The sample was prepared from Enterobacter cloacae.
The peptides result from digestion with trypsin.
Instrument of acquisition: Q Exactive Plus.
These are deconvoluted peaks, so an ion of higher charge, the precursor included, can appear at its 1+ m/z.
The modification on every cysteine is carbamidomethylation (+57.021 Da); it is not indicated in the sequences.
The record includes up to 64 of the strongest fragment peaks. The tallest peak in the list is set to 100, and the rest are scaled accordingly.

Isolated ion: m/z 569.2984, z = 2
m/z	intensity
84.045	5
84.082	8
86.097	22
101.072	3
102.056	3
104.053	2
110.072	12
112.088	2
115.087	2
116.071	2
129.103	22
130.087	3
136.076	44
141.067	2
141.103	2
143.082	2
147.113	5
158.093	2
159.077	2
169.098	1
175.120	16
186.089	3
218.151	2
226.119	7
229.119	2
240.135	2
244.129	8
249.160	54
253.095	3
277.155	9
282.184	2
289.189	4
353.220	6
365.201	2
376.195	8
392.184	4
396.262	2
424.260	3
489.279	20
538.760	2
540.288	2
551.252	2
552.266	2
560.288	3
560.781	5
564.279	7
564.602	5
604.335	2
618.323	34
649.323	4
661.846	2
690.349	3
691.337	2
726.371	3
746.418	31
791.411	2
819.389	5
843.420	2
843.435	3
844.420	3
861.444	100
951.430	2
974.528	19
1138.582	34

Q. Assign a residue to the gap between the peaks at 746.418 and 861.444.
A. Observed difference: 115.026. Matching residue: aspartate (D). Residue mass: 115.027.

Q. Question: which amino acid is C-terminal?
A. Arginine, R.

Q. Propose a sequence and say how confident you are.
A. YIDKELSNR (secure, 99%)

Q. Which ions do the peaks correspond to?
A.
mz,ion
84.045,Imm-E-H2O
84.082,Imm-K-NH3
86.097,Imm-L/I
102.056,Imm-E
112.088,Imm-R-NH3
136.076,Imm-Y
158.093,y1-NH3
175.120,y1
229.119,int. ID
244.129,int. DK
249.160,a2
277.155,b2
365.201,y6-NH3++
376.195,y3
392.184,b3
489.279,y4
560.781,p-NH3++
618.323,y5
649.323,b5
746.418,y6
843.435,y7-H2O
844.420,y7-NH3
861.444,y7
974.528,y8